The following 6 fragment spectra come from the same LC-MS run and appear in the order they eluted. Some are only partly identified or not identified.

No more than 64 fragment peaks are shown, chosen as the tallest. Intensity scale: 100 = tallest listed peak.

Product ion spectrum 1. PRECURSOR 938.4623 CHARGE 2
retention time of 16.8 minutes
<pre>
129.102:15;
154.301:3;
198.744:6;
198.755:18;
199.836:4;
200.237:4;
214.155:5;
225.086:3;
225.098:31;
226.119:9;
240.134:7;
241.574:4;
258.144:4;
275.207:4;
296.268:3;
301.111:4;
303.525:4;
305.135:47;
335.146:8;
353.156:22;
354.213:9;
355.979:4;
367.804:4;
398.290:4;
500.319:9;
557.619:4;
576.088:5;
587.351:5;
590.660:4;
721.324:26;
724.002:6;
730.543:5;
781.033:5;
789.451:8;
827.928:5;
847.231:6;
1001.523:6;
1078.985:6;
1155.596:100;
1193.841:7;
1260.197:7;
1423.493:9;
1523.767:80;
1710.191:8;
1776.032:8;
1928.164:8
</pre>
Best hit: HSQPAAEPGPDTTSPQKK (high, 90%)
Mods: none | Theoretical neutral mass: 1874.9123 Da | Organism: Schistosoma mansoni
Marked peaks:
<pre>
129.102:15 = y1-H2O;
154.301:3 = n/a;
198.744:6 = n/a;
198.755:18 = n/a;
199.836:4 = n/a;
200.237:4 = n/a;
214.155:5 = n/a;
225.086:3 = n/a;
225.098:31 = b2;
226.119:9 = int QP;
240.134:7 = int PAA;
241.574:4 = n/a;
258.144:4 = n/a;
275.207:4 = y2;
296.268:3 = n/a;
301.111:4 = n/a;
303.525:4 = n/a;
305.135:47 = n/a;
335.146:8 = b3-H2O;
353.156:22 = b3;
354.213:9 = int PQK;
355.979:4 = n/a;
367.804:4 = n/a;
398.290:4 = n/a;
500.319:9 = y4;
557.619:4 = n/a;
576.088:5 = n/a;
587.351:5 = y5;
590.660:4 = n/a;
721.324:26 = b7;
724.002:6 = n/a;
730.543:5 = n/a;
781.033:5 = n/a;
789.451:8 = y7;
827.928:5 = n/a;
847.231:6 = n/a;
1001.523:6 = y9;
1078.985:6 = n/a;
1155.596:100 = y11;
1193.841:7 = n/a;
1260.197:7 = n/a;
1423.493:9 = n/a;
1523.767:80 = y15;
1710.191:8 = n/a;
1776.032:8 = n/a;
1928.164:8 = n/a
</pre>

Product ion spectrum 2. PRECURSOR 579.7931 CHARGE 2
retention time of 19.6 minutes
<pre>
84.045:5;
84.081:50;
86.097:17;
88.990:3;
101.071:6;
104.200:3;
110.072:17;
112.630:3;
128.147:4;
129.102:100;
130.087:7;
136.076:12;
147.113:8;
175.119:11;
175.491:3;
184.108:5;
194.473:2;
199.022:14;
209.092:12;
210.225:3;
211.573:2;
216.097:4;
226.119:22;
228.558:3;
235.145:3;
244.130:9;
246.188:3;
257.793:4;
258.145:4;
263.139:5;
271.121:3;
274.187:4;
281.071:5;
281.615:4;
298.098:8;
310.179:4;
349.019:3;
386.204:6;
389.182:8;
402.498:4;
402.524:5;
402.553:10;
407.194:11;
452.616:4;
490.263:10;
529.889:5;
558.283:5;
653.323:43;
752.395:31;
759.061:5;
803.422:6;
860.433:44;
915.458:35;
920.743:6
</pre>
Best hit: DKYVYSQQK (very high, 99%)
Mods: none | Theoretical neutral mass: 1157.5717 Da | Organism: Schistosoma mansoni
Marked peaks:
<pre>
84.045:5 = imm(Q-NH3);
84.081:50 = imm(K-NH3);
86.097:17 = n/a;
88.990:3 = n/a;
101.071:6 = imm(Q);
104.200:3 = n/a;
110.072:17 = n/a;
112.630:3 = n/a;
128.147:4 = n/a;
129.102:100 = y1-H2O;
130.087:7 = y1-NH3;
136.076:12 = imm(Y);
147.113:8 = y1;
175.119:11 = n/a;
175.491:3 = n/a;
184.108:5 = n/a;
194.473:2 = n/a;
199.022:14 = n/a;
209.092:12 = n/a;
210.225:3 = n/a;
211.573:2 = n/a;
216.097:4 = n/a;
226.119:22 = b2-H2O;
228.558:3 = n/a;
235.145:3 = n/a;
244.130:9 = b2;
246.188:3 = n/a;
257.793:4 = n/a;
258.145:4 = y2-NH3;
263.139:5 = n/a;
271.121:3 = n/a;
274.187:4 = n/a;
281.071:5 = n/a;
281.615:4 = n/a;
298.098:8 = n/a;
310.179:4 = n/a;
349.019:3 = n/a;
386.204:6 = y3-NH3;
389.182:8 = b3-H2O;
402.498:4 = n/a;
402.524:5 = n/a;
402.553:10 = n/a;
407.194:11 = b3;
452.616:4 = n/a;
490.263:10 = y4;
529.889:5 = n/a;
558.283:5 = n/a;
653.323:43 = y5;
752.395:31 = y6;
759.061:5 = n/a;
803.422:6 = n/a;
860.433:44 = n/a;
915.458:35 = y7;
920.743:6 = n/a
</pre>

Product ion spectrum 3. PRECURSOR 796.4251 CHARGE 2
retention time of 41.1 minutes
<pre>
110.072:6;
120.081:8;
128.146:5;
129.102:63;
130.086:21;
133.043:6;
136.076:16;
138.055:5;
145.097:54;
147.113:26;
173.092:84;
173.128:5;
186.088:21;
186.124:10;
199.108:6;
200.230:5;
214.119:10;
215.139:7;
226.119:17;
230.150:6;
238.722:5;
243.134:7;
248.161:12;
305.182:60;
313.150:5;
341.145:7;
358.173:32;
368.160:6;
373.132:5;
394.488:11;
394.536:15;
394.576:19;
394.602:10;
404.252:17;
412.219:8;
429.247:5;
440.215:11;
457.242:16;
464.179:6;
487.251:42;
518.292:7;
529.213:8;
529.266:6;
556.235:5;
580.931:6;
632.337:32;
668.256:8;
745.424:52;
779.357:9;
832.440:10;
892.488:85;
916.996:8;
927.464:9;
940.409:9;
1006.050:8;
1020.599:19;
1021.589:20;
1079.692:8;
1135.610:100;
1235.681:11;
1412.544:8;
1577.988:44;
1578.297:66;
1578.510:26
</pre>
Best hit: TAANVDKFLNNVGTK (very high, 99%)
Mods: none | Theoretical neutral mass: 1590.8366 Da | Organism: Schistosoma mansoni
Marked peaks:
<pre>
110.072:6 = n/a;
120.081:8 = imm(F);
128.146:5 = n/a;
129.102:63 = y1-H2O;
130.086:21 = y1-NH3;
133.043:6 = n/a;
136.076:16 = n/a;
138.055:5 = n/a;
145.097:54 = a2;
147.113:26 = y1;
173.092:84 = b2;
173.128:5 = n/a;
186.088:21 = int AN;
186.124:10 = int NV-CO;
199.108:6 = n/a;
200.230:5 = n/a;
214.119:10 = int NV;
215.139:7 = n/a;
226.119:17 = b3-H2O;
230.150:6 = y2-H2O;
238.722:5 = n/a;
243.134:7 = n/a;
248.161:12 = y2;
305.182:60 = y3;
313.150:5 = n/a;
341.145:7 = b4-NH3;
358.173:32 = b4;
368.160:6 = n/a;
373.132:5 = n/a;
394.488:11 = n/a;
394.536:15 = n/a;
394.576:19 = n/a;
394.602:10 = n/a;
404.252:17 = y4;
412.219:8 = n/a;
429.247:5 = a5;
440.215:11 = b5-NH3;
457.242:16 = b5;
464.179:6 = n/a;
487.251:42 = n/a;
518.292:7 = y5;
529.213:8 = n/a;
529.266:6 = b10-NH3(2+);
556.235:5 = n/a;
580.931:6 = n/a;
632.337:32 = y6;
668.256:8 = n/a;
745.424:52 = y7;
779.357:9 = n/a;
832.440:10 = n/a;
892.488:85 = y8;
916.996:8 = n/a;
927.464:9 = n/a;
940.409:9 = n/a;
1006.050:8 = n/a;
1020.599:19 = y9;
1021.589:20 = n/a;
1079.692:8 = n/a;
1135.610:100 = y10;
1235.681:11 = n/a;
1412.544:8 = n/a;
1577.988:44 = n/a;
1578.297:66 = n/a;
1578.510:26 = n/a
</pre>

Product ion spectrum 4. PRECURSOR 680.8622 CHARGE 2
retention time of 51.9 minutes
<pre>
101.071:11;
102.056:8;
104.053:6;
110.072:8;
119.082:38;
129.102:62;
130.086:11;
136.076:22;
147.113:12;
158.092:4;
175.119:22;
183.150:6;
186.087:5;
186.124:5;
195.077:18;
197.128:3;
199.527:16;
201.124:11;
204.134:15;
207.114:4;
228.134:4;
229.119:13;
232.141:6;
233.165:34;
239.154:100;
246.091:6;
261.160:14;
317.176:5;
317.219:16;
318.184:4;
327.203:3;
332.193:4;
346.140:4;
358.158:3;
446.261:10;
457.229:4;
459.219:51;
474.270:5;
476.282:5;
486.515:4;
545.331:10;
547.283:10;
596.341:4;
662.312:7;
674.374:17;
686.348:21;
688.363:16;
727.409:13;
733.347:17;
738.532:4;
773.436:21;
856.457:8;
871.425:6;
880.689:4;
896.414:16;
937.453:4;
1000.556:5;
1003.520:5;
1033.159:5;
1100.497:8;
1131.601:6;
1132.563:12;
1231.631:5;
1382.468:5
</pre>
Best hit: TQMNLVEVEIGK (very high, 99%)
Mods: none | Theoretical neutral mass: 1359.7068 Da | Organism: Schistosoma mansoni
Marked peaks:
<pre>
101.071:11 = imm(Q);
102.056:8 = imm(E);
104.053:6 = imm(M);
110.072:8 = n/a;
119.082:38 = n/a;
129.102:62 = y1-H2O;
130.086:11 = y1-NH3;
136.076:22 = n/a;
147.113:12 = y1;
158.092:4 = n/a;
175.119:22 = n/a;
183.150:6 = n/a;
186.087:5 = n/a;
186.124:5 = y2-H2O;
195.077:18 = n/a;
197.128:3 = n/a;
199.527:16 = n/a;
201.124:11 = n/a;
204.134:15 = y2;
207.114:4 = n/a;
228.134:4 = n/a;
229.119:13 = n/a;
232.141:6 = n/a;
233.165:34 = n/a;
239.154:100 = n/a;
246.091:6 = n/a;
261.160:14 = n/a;
317.176:5 = n/a;
317.219:16 = y3;
318.184:4 = n/a;
327.203:3 = n/a;
332.193:4 = n/a;
346.140:4 = n/a;
358.158:3 = n/a;
446.261:10 = y4;
457.229:4 = n/a;
459.219:51 = n/a;
474.270:5 = n/a;
476.282:5 = n/a;
486.515:4 = n/a;
545.331:10 = y5;
547.283:10 = n/a;
596.341:4 = n/a;
662.312:7 = n/a;
674.374:17 = y6;
686.348:21 = n/a;
688.363:16 = n/a;
727.409:13 = n/a;
733.347:17 = n/a;
738.532:4 = n/a;
773.436:21 = y7;
856.457:8 = n/a;
871.425:6 = n/a;
880.689:4 = n/a;
896.414:16 = n/a;
937.453:4 = n/a;
1000.556:5 = n/a;
1003.520:5 = n/a;
1033.159:5 = n/a;
1100.497:8 = n/a;
1131.601:6 = y10;
1132.563:12 = n/a;
1231.631:5 = n/a;
1382.468:5 = n/a
</pre>
Likely interfering peptide: KVEFGLPDLEGR (2+), giving 175.12: y1, 232.14: y2, 474.27: y4, 686.35: y6, 856.46: y8, 1003.52: y9, 1132.56: y10, 1231.63: y11

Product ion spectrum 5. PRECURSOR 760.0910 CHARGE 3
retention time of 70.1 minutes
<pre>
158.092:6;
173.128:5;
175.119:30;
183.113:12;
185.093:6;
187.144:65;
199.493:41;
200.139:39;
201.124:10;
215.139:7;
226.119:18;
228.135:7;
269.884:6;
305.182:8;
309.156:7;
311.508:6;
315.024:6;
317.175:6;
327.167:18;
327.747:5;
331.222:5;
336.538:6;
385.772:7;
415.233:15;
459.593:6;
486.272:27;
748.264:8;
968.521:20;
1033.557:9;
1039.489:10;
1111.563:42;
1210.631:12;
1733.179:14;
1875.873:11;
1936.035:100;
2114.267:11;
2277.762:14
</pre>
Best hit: TIKPQTITTMLSNLLYERR (low, 60%); else anything else (low, 40%)
Marked peaks:
<pre>
158.092:6 = y1-NH3;
173.128:5 = n/a;
175.119:30 = y1;
183.113:12 = n/a;
185.093:6 = n/a;
187.144:65 = a2;
199.493:41 = n/a;
200.139:39 = n/a;
201.124:10 = n/a;
215.139:7 = b2;
226.119:18 = n/a;
228.135:7 = n/a;
269.884:6 = n/a;
305.182:8 = n/a;
309.156:7 = int PQT-H2O;
311.508:6 = n/a;
315.024:6 = n/a;
317.175:6 = n/a;
327.167:18 = int PQT;
327.747:5 = n/a;
331.222:5 = y2;
336.538:6 = n/a;
385.772:7 = n/a;
415.233:15 = n/a;
459.593:6 = n/a;
486.272:27 = n/a;
748.264:8 = n/a;
968.521:20 = y16(2+);
1033.557:9 = n/a;
1039.489:10 = n/a;
1111.563:42 = n/a;
1210.631:12 = n/a;
1733.179:14 = n/a;
1875.873:11 = n/a;
1936.035:100 = y16;
2114.267:11 = n/a;
2277.762:14 = n/a
</pre>

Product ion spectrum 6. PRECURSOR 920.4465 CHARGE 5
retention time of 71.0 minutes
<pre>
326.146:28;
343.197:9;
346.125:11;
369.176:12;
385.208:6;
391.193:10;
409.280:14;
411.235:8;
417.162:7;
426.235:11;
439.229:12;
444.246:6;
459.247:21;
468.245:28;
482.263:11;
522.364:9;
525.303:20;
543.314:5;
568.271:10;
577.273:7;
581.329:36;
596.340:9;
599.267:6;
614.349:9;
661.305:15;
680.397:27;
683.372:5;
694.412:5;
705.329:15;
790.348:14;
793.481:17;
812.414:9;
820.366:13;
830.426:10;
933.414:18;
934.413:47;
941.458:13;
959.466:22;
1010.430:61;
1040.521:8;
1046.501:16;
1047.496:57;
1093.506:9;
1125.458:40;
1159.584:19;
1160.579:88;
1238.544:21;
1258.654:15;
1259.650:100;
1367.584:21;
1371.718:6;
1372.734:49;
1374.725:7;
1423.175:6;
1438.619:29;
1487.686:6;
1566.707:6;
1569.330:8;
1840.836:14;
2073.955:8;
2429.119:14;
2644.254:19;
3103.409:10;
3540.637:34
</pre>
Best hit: TQITVASEEVPNNLEEAETLLDQHEQLKAEIDGYESDFHR (high, 90%)
Mods: none | Theoretical neutral mass: 4597.1732 Da | Organism: Schistosoma mansoni
Marked peaks:
<pre>
326.146:28 = int PNN;
343.197:9 = b3;
346.125:11 = int SEE;
369.176:12 = n/a;
385.208:6 = n/a;
391.193:10 = n/a;
409.280:14 = n/a;
411.235:8 = n/a;
417.162:7 = int ASEE;
426.235:11 = b4-H2O;
439.229:12 = int PNNL;
444.246:6 = b4;
459.247:21 = y3;
468.245:28 = n/a;
482.263:11 = n/a;
522.364:9 = n/a;
525.303:20 = b5-H2O;
543.314:5 = b5;
568.271:10 = int PNNLE;
577.273:7 = n/a;
581.329:36 = n/a;
596.340:9 = b6-H2O;
599.267:6 = n/a;
614.349:9 = b6;
661.305:15 = y5;
680.397:27 = n/a;
683.372:5 = b7-H2O;
694.412:5 = n/a;
705.329:15 = n/a;
790.348:14 = y6;
793.481:17 = n/a;
812.414:9 = b8-H2O;
820.366:13 = n/a;
830.426:10 = b8;
933.414:18 = n/a;
934.413:47 = n/a;
941.458:13 = b9-H2O;
959.466:22 = b9;
1010.430:61 = y8;
1040.521:8 = b10-H2O;
1046.501:16 = n/a;
1047.496:57 = n/a;
1093.506:9 = n/a;
1125.458:40 = y9;
1159.584:19 = n/a;
1160.579:88 = n/a;
1238.544:21 = y10;
1258.654:15 = n/a;
1259.650:100 = n/a;
1367.584:21 = y11;
1371.718:6 = n/a;
1372.734:49 = n/a;
1374.725:7 = n/a;
1423.175:6 = n/a;
1438.619:29 = y12;
1487.686:6 = n/a;
1566.707:6 = y13;
1569.330:8 = n/a;
1840.836:14 = n/a;
2073.955:8 = y17;
2429.119:14 = n/a;
2644.254:19 = y22;
3103.409:10 = n/a;
3540.637:34 = y30
</pre>

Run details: Sample organism: Schistosoma mansoni. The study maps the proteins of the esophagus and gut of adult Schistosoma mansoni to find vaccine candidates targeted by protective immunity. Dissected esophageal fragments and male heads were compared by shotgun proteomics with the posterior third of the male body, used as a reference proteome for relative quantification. Adult worms perfused from mice at 45 days, fixed in RNAlater, microdissected; sonicated, RapiGest denaturation, reduction/alkylation, trypsin digestion; nano-LC-MS/MS DDA on Q Exactive HF, Orbitrap Fusion (CID/HCD) or Q Exactive (geLC). Experimental condition: material: esophageal fragment; time: adult, 45 days after mouse infection. Digest: trypsin.